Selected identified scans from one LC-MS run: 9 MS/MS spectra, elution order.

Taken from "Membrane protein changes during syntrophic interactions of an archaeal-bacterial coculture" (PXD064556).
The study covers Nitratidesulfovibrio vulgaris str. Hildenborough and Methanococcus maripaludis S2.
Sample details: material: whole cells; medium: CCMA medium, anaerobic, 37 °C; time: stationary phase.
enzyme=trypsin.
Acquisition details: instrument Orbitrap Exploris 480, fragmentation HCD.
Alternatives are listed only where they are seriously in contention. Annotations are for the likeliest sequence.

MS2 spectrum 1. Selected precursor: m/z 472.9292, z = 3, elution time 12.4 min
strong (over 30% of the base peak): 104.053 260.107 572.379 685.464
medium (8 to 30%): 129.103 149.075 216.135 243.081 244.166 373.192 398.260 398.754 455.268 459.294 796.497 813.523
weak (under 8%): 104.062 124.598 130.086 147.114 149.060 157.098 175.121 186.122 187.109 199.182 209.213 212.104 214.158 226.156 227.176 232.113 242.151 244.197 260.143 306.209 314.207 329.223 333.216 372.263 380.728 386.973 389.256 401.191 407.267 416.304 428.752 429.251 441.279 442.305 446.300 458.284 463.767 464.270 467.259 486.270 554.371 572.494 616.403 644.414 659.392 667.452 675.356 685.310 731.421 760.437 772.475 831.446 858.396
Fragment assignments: y1 +K 147.114, y3 +SV 333.216, y4 +I 446.300, y6 +GI 616.403, y7 +D 731.421, b2 +KG 186.122, b8 2+ 401.191, b9 +G 858.396, y1-H2O 129.103, y1-NH3 130.086, precursor-NH3 3+ 467.259
Peptide matches:
1. KGKEDGADGIISVK - probable, 90%
Source protein: Heavy metal-binding domain-containing protein (MMP0025, Q6M192)
Protein positions: 48-61
Taxon: Methanococcus maripaludis
Observed mass: 1415.766 Da
Likely co-fragmented peptide: MQLISKPK [z=2] - y2 244.166, b2 260.107, y3 372.263, b3 373.192, y4 459.294, y5 572.379, y6 685.464, y7 813.523

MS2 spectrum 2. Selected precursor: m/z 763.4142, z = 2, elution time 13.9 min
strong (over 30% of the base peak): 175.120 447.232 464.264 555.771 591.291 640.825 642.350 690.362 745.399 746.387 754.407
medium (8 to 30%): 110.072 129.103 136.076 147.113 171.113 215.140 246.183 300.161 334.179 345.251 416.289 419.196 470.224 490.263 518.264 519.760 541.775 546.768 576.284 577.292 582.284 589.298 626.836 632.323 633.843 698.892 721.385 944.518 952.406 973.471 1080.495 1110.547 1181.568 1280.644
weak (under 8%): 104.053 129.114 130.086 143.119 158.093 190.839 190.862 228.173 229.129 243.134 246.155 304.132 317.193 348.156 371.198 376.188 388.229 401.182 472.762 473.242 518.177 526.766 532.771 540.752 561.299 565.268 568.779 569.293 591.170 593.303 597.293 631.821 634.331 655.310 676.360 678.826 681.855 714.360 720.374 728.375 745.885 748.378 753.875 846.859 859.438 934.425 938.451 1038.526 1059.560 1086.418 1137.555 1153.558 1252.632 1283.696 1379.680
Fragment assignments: y1 +K 147.113, y2 +V 246.183, y3 +V 345.251, y4 +A 416.289, y11 1283.696, y11 2+ 642.350, y12 2+ +I 698.892, b2 +EI 243.134, b7 859.438, b8 +N 973.471, b9 +H 1110.547, b9 2+ 555.771, b10 +A 1181.568, b10 2+ 591.291, b11 +V 1280.644, b11 2+ 640.825, b12 2+ +V 690.362, y1-H2O 129.103, y1-NH3 130.086, y2-H2O 228.173, y11-NH3 2+ 633.843, b9-H2O 2+ 546.768, b10-H2O 2+ 582.284, b11-H2O 2+ 631.821, b12-NH3 2+ 681.855, a2 215.140, precursor-H2O 2+ 754.407, internal AV-CO 143.119, internal AV 171.113, immonium H 110.072, immonium R 129.114, b11-H2O 2+ 13C 632.323
Peptide matches:
1. EIPSRFENHAVVK - secure, 99%
Source protein: endopeptidase La (DVU_1893, Q72AU7)
Protein positions: 129-141
Taxon: Nitratidesulfovibrio vulgaris
Observed mass: 1524.814 Da

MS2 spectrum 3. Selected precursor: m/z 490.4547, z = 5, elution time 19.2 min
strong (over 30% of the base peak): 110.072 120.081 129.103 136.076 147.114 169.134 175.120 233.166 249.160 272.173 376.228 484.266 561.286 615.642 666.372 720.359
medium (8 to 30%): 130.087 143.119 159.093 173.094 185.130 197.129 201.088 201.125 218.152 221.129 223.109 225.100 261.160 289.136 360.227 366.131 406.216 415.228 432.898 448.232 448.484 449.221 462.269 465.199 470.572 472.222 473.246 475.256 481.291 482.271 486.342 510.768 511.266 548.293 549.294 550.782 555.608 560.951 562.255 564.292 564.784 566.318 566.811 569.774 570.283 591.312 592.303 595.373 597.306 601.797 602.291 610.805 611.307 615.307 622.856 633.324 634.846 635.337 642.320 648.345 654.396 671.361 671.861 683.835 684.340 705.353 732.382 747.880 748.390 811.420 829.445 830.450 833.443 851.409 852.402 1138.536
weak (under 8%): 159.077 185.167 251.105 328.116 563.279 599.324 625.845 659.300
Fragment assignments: y1 +R 175.120, y2 +P 272.173, y12 2+ 705.353, y12 3+ 470.572, b2 +SY 251.105, b3 +D 366.131, b4 +V 465.199, b5 +P 562.255, b6 +P 659.300, y8-H2O 2+ 484.266, a2 223.109, internal PDD 328.116, immonium H 110.072, immonium Y 136.076
Peptide matches:
1. SYDVPPPVIAPDDPKHPVHDPR - probable, 90%
Source protein: 2,3-bisphosphoglycerate-dependent phosphoglycerate mutase (gpmA, Q727C0)
Protein positions: 116-137
Taxon: Nitratidesulfovibrio vulgaris
Observed mass: 2447.237 Da
Likely co-fragmented peptide: LYWKDHFHPVASDAAAK [z=4] - y1 147.114, y2 218.152, y4 360.227, y5 475.256, y7 633.324, y9 829.445

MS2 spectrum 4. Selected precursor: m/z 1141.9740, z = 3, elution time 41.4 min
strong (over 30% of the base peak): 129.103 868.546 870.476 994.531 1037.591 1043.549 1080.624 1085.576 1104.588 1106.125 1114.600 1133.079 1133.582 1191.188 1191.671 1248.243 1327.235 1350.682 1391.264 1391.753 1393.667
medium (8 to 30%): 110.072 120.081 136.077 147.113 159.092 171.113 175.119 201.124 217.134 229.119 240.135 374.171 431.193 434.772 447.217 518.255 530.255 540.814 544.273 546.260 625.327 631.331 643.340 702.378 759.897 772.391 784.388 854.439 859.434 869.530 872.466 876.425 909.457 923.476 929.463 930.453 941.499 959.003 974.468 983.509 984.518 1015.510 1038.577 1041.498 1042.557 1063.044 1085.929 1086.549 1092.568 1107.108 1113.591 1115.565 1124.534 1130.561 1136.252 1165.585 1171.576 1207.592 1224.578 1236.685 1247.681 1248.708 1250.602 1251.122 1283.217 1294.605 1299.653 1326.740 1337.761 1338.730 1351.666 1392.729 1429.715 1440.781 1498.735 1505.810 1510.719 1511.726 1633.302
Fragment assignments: y1 +K 147.113, y8 868.546, y8 2+ 434.772, y10 +PD 1080.624, y10 2+ 540.814, y12 +GV 1236.685, y13 +T 1337.761, y21 2+ 1037.591, y22 2+ +H 1106.125, y24 2+ +VA 1191.188, y26 2+ +AL 1283.217, y27 2+ +S 1326.740, y28 2+ +E 1391.264, y29 2+ +V 1440.781, b2 +IG 171.113, b5 +PFE 544.273, b6 +V 643.340, b7 +E 772.391, b8 +S 859.434, b9 +A 930.453, b10 +L 1043.549, b13 +VAH 1350.682, b15 2+ +PA 759.897, b18 2+ +VVE 923.476, b19 2+ +A 959.003, b20 2+ +A 994.531, y1-H2O 129.103, b6-H2O 625.327, b22-H2O 2+ 1085.576, internal PFE 374.171, internal GPFE 431.193, immonium H 110.072, immonium F 120.081, y27 2+ 13C 1327.235
Peptide matches:
1. IGPFEVESALVAHPAVVEAAVTGVPDPLRGQAVK - probable, 90%
Source protein: AMP-binding protein (DVU_2250, Q729U8)
Protein positions: 454-487
Taxon: Nitratidesulfovibrio vulgaris
Observed mass: 3422.900 Da
Likely co-fragmented peptide: AVEGADMVFNYAGIADIGEANR [z=2] - y1 175.119, y5 546.260, y10 1015.510, y11 1086.549, y14 1510.719

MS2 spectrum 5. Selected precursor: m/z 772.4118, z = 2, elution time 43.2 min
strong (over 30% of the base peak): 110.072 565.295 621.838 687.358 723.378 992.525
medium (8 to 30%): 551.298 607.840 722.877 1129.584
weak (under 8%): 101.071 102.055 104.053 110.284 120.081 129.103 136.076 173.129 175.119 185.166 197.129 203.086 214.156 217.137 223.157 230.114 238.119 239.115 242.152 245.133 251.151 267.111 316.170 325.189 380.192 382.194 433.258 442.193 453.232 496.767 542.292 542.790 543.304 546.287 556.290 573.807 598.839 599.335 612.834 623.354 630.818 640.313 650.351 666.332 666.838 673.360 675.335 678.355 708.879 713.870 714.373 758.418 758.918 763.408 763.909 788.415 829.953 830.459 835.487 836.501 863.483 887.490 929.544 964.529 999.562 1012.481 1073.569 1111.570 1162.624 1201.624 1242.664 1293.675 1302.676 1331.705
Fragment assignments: y1 +R 175.119, y4 +ELE 546.287, y5 +E 675.335, y6 +L 788.415, y7 +V 887.490, y8 +W 1073.569, y9 +Q 1201.624, y10 +T 1302.676, b2 +QL 242.152, b3-H2O 325.189, b5-NH3 640.313, a1 101.071, a2 214.156, precursor-H2O 2+ 763.408, precursor-NH3 2+ 763.909, immonium E 102.055
Peptide matches:
1. QLTQWVLEELER - probable, 90%
Source protein: HD domain-containing protein (DVU_2517, Q728T5)
Protein positions: 100-111
Taxon: Nitratidesulfovibrio vulgaris
Observed mass: 1542.809 Da

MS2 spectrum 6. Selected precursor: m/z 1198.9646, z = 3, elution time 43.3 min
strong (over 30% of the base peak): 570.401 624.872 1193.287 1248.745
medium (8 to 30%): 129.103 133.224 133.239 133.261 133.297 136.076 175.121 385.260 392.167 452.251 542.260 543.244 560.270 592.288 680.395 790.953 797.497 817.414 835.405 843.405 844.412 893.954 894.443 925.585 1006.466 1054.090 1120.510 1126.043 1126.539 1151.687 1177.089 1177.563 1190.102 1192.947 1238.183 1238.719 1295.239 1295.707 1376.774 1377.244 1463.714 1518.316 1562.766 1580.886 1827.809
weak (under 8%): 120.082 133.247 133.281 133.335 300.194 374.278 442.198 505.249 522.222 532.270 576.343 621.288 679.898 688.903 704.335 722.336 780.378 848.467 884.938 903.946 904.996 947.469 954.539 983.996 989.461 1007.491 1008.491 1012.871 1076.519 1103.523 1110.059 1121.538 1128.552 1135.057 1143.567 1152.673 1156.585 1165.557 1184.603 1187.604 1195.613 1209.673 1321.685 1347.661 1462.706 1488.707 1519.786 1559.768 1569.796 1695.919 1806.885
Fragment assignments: y1 +R 175.121, y3 +PL 385.260, y5 2+ +TL 300.194, y7 +PT 797.497, y8 +K 925.585, y10 +PE 1151.687, y10 2+ 576.343, y11 +P 1248.745, y11 2+ 624.872, y12 +Q 1376.774, y12 2+ 688.903, y14 +GF 1580.886, y14 2+ 790.953, y15 +D 1695.919, y15 2+ 848.467, y16 2+ +I 904.996, y17 2+ +V 954.539, y19 2+ +AQ 1054.090, y22 2+ +PTL 1209.673, y23 2+ +G 1238.183, y27 2+ 1518.316, b5 560.270, b7 +PW 843.405, b8 +Y 1006.466, b9 +N 1120.510, b13 1488.707, b14 +A 1559.768, b14 2+ 780.378, b15 2+ +Q 844.412, b16 2+ +V 893.954, b20 2+ 1110.059, y12-H2O 2+ 679.898, y12-NH3 2+ 680.395, b4-NH3 442.198, b5-H2O 542.260, b5-NH3 543.244, b8-NH3 989.461, b15-H2O 2+ 835.405, b16-H2O 2+ 884.938, b21-NH3 2+ 1165.557, precursor-H2O 3+ 1192.947, precursor-NH3 3+ 1193.287, internal PPEK 452.251, immonium F 120.082, immonium Y 136.076
Peptide matches:
1. KSENTPWYNGPTLAQVIDGFQPPEKPTTLPLR - secure, 99%
Source protein: Elongation factor 1-alpha (tuf, Q6LXI1)
Protein positions: 199-230
Taxon: Methanococcus maripaludis
Observed mass: 3593.872 Da
Likely co-fragmented peptide: TAYADVTIVDVPFDAGWATAANK [z=2] - b5 522.222, b6 621.288, b7 722.336, y14 1462.706

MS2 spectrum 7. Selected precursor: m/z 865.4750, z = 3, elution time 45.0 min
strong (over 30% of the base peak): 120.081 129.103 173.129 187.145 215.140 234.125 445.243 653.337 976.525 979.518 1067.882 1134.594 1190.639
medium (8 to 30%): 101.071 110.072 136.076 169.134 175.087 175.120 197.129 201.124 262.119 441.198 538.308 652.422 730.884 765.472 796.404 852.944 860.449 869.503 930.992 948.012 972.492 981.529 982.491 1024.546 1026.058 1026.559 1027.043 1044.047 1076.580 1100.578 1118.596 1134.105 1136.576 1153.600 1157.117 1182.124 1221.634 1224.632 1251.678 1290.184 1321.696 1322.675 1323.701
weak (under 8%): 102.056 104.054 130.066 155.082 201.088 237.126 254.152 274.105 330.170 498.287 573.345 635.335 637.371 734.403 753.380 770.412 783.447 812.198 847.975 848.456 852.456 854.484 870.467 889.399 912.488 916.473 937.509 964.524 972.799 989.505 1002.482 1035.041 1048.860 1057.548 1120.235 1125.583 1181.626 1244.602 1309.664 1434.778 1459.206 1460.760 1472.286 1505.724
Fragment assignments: y5 445.243, y6 +K 573.345, y9 +MLF 964.524, y11 +GD 1136.576, y13 +GK 1321.696, y14 +L 1434.778, y16 2+ +FL 847.975, y17 2+ +E 912.488, y18 2+ +A 948.012, y19 2+ +G 976.525, y20 2+ +V 1026.058, y21 2+ +T 1076.580, y22 2+ +D 1134.105, y23 2+ +L 1190.639, b2 +TI 215.140, b24 2+ 1224.632, y1-H2O 129.103, y22-NH3 2+ 1125.583, y23-H2O 2+ 1181.626, y23-NH3 2+ 1182.124, b2-H2O 197.129, a2 187.145, internal LDT 330.170, immonium E 102.056, immonium M 104.054, immonium F 120.081, y20 2+ 13C 1026.559
Peptide matches:
1. TILDTVGAEFLLGKGDMLFKPSGGK - secure, 99%
Source protein: FtsK/SpoIIIE family protein (DVU_1667, Q72BG9)
Protein positions: 634-658
Taxon: Nitratidesulfovibrio vulgaris
Observed mass: 2593.403 Da
Likely co-fragmented peptide: NFGSWLYHEILEPGVLM[+15.9949]HVAESGDKVYTVR [z=4] - y1 175.120, b2 262.119, y5 637.371, y8 937.509, y9 1024.546, y12 1323.701, y13 1460.760

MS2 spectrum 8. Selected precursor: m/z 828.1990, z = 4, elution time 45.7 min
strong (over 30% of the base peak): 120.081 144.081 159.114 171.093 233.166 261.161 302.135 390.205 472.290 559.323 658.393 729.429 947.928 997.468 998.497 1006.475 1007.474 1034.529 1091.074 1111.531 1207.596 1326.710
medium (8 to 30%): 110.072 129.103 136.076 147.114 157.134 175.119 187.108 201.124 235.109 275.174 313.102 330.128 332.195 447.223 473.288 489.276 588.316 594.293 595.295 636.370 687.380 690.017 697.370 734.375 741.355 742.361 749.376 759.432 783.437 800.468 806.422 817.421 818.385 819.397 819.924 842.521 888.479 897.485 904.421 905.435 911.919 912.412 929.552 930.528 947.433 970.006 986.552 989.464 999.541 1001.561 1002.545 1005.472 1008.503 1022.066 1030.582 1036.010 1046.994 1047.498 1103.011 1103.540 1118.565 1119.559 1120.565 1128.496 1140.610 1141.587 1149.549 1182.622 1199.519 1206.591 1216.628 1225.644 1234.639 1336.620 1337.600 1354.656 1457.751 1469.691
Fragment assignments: y1 +R 175.119, y4 +PLS 472.290, y5 +S 559.323, y6 +V 658.393, y7 +A 729.429, y8 +L 842.521, y9 +S 929.552, y10 +T 1030.582, y21 3+ 759.432, b6 734.375, b9 +ATQ 1034.529, b10 +D 1149.549, b17 2+ 970.006, b18 3+ +E 690.017, b19 2+ +I 1091.074, b20 2+ +V 1140.610, b22 2+ +TS 1234.639, b24 2+ +LA 1326.710, b5-NH3 588.316, b13-H2O 1457.751, b21-NH3 2+ 1182.622, b22-H2O 2+ 1225.644, immonium H 110.072, immonium Y 136.076
Peptide matches:
1. KEIYAEATQDLVNVHINEIVTSLAVSPLSR - probable, 90%
Source protein: Trigger factor (tig, Q72CE9)
Protein positions: 60-89
Taxon: Nitratidesulfovibrio vulgaris
Observed mass: 3308.767 Da
Likely co-fragmented peptide: SVDFSITYFFDGQK [z=2] - y1 147.114, b2 187.108, y2 275.174, b3 302.135, y3 332.195, y4 447.223, y5 594.293, y7 904.421, y8 1005.472, y9 1118.565

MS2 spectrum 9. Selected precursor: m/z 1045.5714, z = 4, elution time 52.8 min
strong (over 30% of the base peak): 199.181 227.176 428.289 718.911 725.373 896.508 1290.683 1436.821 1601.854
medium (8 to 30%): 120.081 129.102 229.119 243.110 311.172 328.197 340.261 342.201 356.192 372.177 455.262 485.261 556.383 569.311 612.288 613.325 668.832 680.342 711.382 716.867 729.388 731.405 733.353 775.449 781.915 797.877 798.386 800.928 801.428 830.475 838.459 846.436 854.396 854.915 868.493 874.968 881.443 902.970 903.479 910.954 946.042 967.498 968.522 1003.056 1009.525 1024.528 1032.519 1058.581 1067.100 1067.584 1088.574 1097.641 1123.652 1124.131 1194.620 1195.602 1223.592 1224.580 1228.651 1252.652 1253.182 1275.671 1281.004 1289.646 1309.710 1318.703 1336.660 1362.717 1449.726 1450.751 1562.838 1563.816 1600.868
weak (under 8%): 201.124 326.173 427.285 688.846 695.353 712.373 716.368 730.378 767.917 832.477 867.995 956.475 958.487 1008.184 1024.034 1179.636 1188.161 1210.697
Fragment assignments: y4 428.289, y5 +K 556.383, y10 1097.641, y11 +I 1210.697, y13 +PE 1436.821, y13 2+ 718.911, y14 2+ +I 775.449, y15 2+ +N 832.477, y16 2+ +A 867.995, y17 2+ +G 896.508, y18 2+ +V 946.042, y19 2+ +N 1003.056, y20 2+ +Q 1067.100, y22 2+ +EL 1188.161, y23 2+ +E 1252.652, b2 +LL 227.176, b3 +I 340.261, b4 +S 427.285, b13 1449.726, b13 2+ 725.373, b14 +I 1562.838, b14 2+ 781.915, b15 2+ +L 838.459, b16 2+ +E 902.970, b17 2+ +E 967.498, b18 2+ +L 1024.034, b21 2+ +QNV 1194.620, y1-H2O 129.102, y20-NH3 2+ 1058.581, y22-NH3 2+ 1179.636, b13-H2O 2+ 716.368, b13-NH3 2+ 716.867, b17-H2O 2+ 958.487, a2 199.181, internal IS 201.124, internal LD 229.119, internal QN 243.110, internal LQN 356.192, internal LEE 372.177, internal LQNV 455.262, internal ILEE 485.261, y16 2+ 13C 868.493, b16 2+ 13C 903.479, b18 2+ 13C 1024.528
Peptide matches:
1. LLISGDTQQHLDQILEELQNVGANIPEIENANLKPALK - secure, 99%
Source protein: Ornithine cyclodeaminase (MMP1218, Q6LXX7)
Protein positions: 51-88
Taxon: Methanococcus maripaludis
Observed mass: 4178.256 Da